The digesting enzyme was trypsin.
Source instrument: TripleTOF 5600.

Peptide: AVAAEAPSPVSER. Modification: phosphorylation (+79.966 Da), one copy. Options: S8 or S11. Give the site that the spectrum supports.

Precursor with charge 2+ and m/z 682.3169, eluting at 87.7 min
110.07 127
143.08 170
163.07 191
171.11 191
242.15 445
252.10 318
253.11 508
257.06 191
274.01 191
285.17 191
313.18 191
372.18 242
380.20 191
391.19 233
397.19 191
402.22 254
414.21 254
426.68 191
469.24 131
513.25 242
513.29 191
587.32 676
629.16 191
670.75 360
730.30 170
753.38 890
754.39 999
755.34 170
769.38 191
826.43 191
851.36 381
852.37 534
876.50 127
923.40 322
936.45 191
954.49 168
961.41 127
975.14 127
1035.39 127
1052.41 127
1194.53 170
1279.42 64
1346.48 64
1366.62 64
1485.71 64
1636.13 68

Site: S8. Peptide: AVAAEAPS[Phospho]PVSER. Fits S8, not S11: y3+ at 391.19 and y5+ at 587.32.

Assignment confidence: 0.99
Labelled peaks:
ion	m/z
b2+	171.11
b3+	242.15
b4+	313.18
y3+	391.19
y5+	587.32
y7-H3PO4+	753.38
y7+	851.36